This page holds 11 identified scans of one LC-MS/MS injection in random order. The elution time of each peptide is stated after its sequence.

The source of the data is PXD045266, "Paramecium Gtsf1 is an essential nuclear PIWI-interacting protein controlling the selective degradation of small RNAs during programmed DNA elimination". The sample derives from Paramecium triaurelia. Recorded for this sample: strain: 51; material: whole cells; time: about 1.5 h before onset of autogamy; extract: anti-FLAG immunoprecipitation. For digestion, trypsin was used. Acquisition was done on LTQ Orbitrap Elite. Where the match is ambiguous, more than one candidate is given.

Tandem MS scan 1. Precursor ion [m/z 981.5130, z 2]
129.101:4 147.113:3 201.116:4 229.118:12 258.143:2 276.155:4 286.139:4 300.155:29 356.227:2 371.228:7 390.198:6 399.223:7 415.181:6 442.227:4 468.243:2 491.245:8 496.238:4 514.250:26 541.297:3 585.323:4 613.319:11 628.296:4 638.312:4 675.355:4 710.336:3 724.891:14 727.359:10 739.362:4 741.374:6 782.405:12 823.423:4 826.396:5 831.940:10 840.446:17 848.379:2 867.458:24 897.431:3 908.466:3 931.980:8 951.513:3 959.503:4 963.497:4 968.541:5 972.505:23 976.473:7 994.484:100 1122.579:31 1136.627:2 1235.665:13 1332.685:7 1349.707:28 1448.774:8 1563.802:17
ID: VEAVDVNLKPASTFTNEK (confident)
Ions assigned:
y1	147.113
y2	276.155
y3	390.198
y4	491.245
y5	638.312
y6	739.362
y7	826.396
y8	897.431
y9	994.484
y10	1122.579
y11	1235.665
y12	1349.707
y12^2	675.355
y13	1448.774
y13^2	724.891
y14	1563.802
y14^2	782.405
y15^2	831.940
y16^2	867.458
y17^2	931.980
b2	229.118
b3	300.155
b4	399.223
b5	514.250
b6	613.319
b7	727.359
b8	840.446
b9	968.541
b11	1136.627
b17^2	908.466
y1-H2O	129.101
y2-H2O	258.143
y9-H2O	976.473
y12-NH3	1332.685
b5-H2O	496.238
b7-NH3	710.336
b8-NH3	823.423
b9-NH3	951.513
a4	371.228
a6	585.323
parent-H2O^2	972.505
internal AVD	286.139
internal NLK	356.227
internal EAVD	415.181
internal DVNL	442.227
RT (min): 69.2

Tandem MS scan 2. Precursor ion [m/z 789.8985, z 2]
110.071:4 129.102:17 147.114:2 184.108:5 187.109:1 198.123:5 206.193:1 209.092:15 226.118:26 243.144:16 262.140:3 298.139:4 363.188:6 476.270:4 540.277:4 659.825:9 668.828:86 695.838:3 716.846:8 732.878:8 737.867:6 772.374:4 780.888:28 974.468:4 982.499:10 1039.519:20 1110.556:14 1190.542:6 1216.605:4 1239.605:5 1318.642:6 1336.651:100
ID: NKPEAGPSQGHLTDK (confident)
Ions assigned:
y1	147.114
y2	262.140
y3	363.188
y4	476.270
y9	982.499
y10	1039.519
y11	1110.556
y12	1239.605
y13	1336.651
y13^2	668.828
y14^2	732.878
b2	243.144
b5	540.277
b12	1216.605
b14^2	716.846
y1-H2O	129.102
y13-H2O	1318.642
y13-H2O^2	659.825
b2-NH3	226.118
parent-H2O^2	780.888
internal PEA	298.139
imm. H	110.071
RT (min): 30.7

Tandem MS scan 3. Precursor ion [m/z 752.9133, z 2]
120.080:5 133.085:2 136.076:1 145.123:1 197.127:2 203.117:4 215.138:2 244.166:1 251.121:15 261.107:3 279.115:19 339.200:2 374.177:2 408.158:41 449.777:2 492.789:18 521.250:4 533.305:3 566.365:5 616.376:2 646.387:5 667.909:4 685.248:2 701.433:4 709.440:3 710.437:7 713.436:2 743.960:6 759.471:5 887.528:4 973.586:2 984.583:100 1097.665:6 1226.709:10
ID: FMEIPQILSALSR (confident)
Ions assigned:
y5	533.305
y6	646.387
y7	759.471
y8	887.528
y9	984.583
y10	1097.665
y11	1226.709
b2	279.115
b3	408.158
b2-H2O	261.107
a2	251.121
internal IPQ	339.200
imm. F	120.080
RT (min): 142.7

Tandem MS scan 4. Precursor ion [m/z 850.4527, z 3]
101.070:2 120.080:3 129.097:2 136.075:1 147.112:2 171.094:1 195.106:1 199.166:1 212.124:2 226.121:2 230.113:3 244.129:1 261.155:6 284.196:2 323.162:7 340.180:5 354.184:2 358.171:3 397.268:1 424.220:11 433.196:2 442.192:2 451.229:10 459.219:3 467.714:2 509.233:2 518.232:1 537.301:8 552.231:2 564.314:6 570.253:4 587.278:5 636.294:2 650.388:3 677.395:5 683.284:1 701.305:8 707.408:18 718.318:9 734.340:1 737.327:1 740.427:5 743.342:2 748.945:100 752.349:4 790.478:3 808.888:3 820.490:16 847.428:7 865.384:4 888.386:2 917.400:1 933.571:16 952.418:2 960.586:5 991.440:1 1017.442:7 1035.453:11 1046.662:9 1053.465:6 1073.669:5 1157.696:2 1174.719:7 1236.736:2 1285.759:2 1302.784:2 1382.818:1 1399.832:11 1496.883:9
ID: QTQTQMFSTPPQQLILGIIYNK (confident)
Ions assigned:
y1	147.112
y2	261.155
y3	424.220
y4	537.301
y5	650.388
y6	707.408
y7	820.490
y8	933.571
y9	1046.662
y10	1174.719
y11	1302.784
y12	1399.832
y13	1496.883
y13^2	748.945
b2	230.113
b3	358.171
b4	459.219
b5	587.278
b6	718.318
b7	865.384
b8	952.418
b9	1053.465
y2-NH3	244.129
y10-NH3	1157.696
y11-NH3	1285.759
y13-NH3^2	740.427
b4-NH3	442.192
b5-NH3	570.253
b9-H2O	1035.453
a1	101.070
internal ILG	284.196
internal PPQQ	451.229
internal PPQQL	564.314
internal PPQQLI	677.395
imm. F	120.080
imm. Y	136.075
RT (min): 143.2

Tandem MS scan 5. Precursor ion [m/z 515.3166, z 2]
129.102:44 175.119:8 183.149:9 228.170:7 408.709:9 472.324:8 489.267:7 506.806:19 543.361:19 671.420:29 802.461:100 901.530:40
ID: KVMQAVVVR (confident)
Ions assigned:
y1	175.119
y4	472.324
y5	543.361
y6	671.420
y7	802.461
y8	901.530
b2	228.170
parent-NH3^2	506.806
RT (min): 38.8

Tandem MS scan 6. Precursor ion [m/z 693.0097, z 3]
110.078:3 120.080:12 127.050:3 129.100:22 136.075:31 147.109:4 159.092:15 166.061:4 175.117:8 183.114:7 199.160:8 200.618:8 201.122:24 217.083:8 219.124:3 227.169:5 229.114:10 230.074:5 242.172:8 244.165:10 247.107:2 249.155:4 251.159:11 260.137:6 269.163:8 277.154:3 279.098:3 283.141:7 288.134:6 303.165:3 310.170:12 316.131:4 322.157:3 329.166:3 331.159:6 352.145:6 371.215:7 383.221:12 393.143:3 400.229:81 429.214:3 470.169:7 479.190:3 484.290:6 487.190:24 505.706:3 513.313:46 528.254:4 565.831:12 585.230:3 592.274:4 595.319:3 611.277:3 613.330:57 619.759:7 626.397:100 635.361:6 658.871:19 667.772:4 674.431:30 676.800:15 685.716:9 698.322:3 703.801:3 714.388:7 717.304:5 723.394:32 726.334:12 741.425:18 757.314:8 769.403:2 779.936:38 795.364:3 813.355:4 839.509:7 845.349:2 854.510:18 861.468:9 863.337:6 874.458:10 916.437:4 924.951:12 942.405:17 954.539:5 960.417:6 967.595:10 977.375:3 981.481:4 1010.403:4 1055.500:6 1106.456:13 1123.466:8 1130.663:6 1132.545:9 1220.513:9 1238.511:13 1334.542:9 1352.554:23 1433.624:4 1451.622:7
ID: EVFNAHDFYDNVLIPQR (confident)
Ions assigned:
y1	175.117
y3	400.229
y3^2	200.618
y4	513.313
y5	626.397
y7	839.509
y8	954.539
y15^2	924.951
b2	229.114
b6	698.322
b7	813.355
b8	960.417
b10	1238.511
b10^2	619.759
b11	1352.554
b12	1451.622
y15-NH3^2	916.437
b8-H2O	942.405
b9-NH3	1106.456
b11-H2O	1334.542
b11-H2O^2	667.772
b12-H2O	1433.624
b12-H2O^2	717.304
a2	201.122
internal YD	279.098
internal YDN	393.143
imm. F	120.080
imm. Y	136.075
RT (min): 101.1

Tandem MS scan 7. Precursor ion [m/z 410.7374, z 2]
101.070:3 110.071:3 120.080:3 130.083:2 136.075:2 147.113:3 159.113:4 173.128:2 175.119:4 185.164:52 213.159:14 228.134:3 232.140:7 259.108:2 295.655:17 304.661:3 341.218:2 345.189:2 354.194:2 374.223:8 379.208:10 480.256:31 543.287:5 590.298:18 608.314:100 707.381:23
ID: LVQTFGR (confident)
Ions assigned:
y1	175.119
y2	232.140
y3	379.208
y4	480.256
y5	608.314
y5^2	304.661
y6	707.381
y6^2	354.194
b2	213.159
b3	341.218
y5-H2O	590.298
y5-H2O^2	295.655
y6-H2O^2	345.189
a2	185.164
internal VQ	228.134
imm. Q	101.070
imm. F	120.080
RT (min): 43.5

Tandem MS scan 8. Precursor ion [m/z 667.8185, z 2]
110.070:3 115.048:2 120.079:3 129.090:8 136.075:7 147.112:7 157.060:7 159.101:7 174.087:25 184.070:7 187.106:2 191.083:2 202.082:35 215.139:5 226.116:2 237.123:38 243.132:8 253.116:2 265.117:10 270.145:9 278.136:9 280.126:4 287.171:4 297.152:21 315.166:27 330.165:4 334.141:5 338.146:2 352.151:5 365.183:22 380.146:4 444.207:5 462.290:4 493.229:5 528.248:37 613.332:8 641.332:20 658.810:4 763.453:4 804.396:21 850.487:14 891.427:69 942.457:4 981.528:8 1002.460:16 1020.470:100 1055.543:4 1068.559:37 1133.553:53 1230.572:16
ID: NSLESYIYSMK (confident)
Ions assigned:
y1	147.112
y3	365.183
y4	528.248
y5	641.332
y6	804.396
y7	891.427
y8	1020.470
y9	1133.553
b2	202.082
b3	315.166
b4	444.207
y8-H2O	1002.460
b2-H2O	184.070
b3-H2O	297.152
a2	174.087
a3	287.171
parent-H2O^2	658.810
internal LE-CO	215.139
internal LE	243.132
internal SLE	330.165
internal ESY	380.146
internal LESY	493.229
imm. Y	136.075
RT (min): 91.8

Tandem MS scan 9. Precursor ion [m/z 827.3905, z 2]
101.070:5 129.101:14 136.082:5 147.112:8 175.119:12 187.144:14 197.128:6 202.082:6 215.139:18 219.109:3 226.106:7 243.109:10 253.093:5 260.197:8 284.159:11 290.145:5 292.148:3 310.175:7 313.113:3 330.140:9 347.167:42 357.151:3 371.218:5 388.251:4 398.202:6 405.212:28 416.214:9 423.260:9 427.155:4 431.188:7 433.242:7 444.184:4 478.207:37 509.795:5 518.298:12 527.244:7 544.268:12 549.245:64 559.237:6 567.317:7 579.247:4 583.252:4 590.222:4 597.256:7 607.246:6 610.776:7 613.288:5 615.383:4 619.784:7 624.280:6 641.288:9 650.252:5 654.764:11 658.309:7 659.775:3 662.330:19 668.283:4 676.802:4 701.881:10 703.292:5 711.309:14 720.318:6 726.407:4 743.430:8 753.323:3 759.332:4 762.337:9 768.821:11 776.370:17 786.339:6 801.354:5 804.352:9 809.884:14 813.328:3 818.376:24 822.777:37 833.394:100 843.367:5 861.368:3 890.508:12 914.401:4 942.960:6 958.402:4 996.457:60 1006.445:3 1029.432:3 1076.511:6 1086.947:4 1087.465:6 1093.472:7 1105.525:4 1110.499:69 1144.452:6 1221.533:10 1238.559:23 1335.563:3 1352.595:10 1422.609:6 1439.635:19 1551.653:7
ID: LTSNQNYGNIAMGDR (fairly confident)
Ions assigned:
y1	175.119
y2	290.145
y3	347.167
y4	478.207
y5	549.245
y6	662.330
y7	776.370
y8	833.394
y9	996.457
y10	1110.499
y11	1238.559
y11^2	619.784
y12	1352.595
y12^2	676.802
y13	1439.635
y13^2	720.318
b2	215.139
b4	416.214
b5	544.268
b6	658.309
b10	1105.525
y3-NH3	330.140
y10-NH3	1093.472
y11-NH3	1221.533
y11-H2O^2	610.776
y12-NH3	1335.563
y12-NH3^2	668.283
y13-NH3	1422.609
y13-H2O^2	711.309
y14-NH3^2	762.337
b2-H2O	197.128
b3-H2O	284.159
b4-H2O	398.202
b5-NH3	527.244
b6-NH3	641.288
b7-NH3	804.352
b8-NH3	861.368
a2	187.144
parent-H2O^2	818.376
internal SN	202.082
internal NQ	243.109
internal NQN	357.151
internal TSNQ	431.188
internal SNQN	444.184
imm. Q	101.070
RT (min): 54.0

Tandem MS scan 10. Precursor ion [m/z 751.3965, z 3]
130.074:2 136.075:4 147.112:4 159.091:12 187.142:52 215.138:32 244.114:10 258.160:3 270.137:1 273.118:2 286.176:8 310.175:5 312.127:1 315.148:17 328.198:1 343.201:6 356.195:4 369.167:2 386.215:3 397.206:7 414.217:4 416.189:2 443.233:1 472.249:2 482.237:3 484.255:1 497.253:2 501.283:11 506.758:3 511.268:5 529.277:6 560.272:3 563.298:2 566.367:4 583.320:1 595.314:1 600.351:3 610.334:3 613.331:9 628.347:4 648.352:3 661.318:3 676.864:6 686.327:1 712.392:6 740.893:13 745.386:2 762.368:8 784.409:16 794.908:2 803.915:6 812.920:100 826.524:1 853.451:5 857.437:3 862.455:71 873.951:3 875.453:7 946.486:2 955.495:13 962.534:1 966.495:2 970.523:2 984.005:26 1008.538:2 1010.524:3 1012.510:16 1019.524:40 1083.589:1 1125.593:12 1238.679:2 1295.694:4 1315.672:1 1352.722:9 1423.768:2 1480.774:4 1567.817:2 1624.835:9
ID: TLAGWVGSGAGGIIHLTTYSYK (confident)
Ions assigned:
y1	147.112
y2	310.175
y3	397.206
y4	560.272
y5	661.318
y6	762.368
y7	875.453
y8	1012.510
y8^2	506.758
y9	1125.593
y9^2	563.298
y10	1238.679
y11	1295.694
y11^2	648.352
y12	1352.722
y12^2	676.864
y13	1423.768
y14	1480.774
y14^2	740.893
y15	1567.817
y15^2	784.409
y16	1624.835
y16^2	812.920
y17^2	862.455
y18^2	955.495
y19^2	984.005
y20^2	1019.524
b2	215.138
b3	286.176
b4	343.201
b5	529.277
b6	628.347
y7-H2O	857.437
y16-H2O^2	803.915
y17-H2O^2	853.451
y18-H2O^2	946.486
y20-H2O^2	1010.524
b5-H2O	511.268
b6-H2O	610.334
a2	187.142
a5	501.283
a6	600.351
parent-H2O^3	745.386
internal GSGA	273.118
internal AGW	315.148
imm. Y	136.075
imm. W	159.091
RT (min): 114.9

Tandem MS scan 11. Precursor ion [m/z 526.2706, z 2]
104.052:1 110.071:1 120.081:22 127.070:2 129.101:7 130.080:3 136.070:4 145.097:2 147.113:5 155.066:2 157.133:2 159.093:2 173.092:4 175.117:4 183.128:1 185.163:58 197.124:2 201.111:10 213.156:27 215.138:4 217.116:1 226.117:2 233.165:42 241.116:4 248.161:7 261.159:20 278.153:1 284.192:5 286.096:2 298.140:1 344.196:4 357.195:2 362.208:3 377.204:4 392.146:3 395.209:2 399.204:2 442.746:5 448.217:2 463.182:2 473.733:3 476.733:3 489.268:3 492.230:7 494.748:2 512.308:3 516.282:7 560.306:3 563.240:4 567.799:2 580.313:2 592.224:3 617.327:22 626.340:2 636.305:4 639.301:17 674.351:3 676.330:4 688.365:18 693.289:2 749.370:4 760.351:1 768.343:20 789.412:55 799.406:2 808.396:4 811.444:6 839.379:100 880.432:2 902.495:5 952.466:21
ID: VLAEFDETK (confident)
Ions assigned:
y1	147.113
y2	248.161
y3	377.204
y4	492.230
y5	639.301
y6	768.343
y7	839.379
y8	952.466
y8^2	476.733
b2	213.156
b3	284.192
b5	560.306
y1-H2O	129.101
a2	185.163
internal EFD	392.146
internal AEFD	463.182
imm. F	120.081
RT (min): 53.3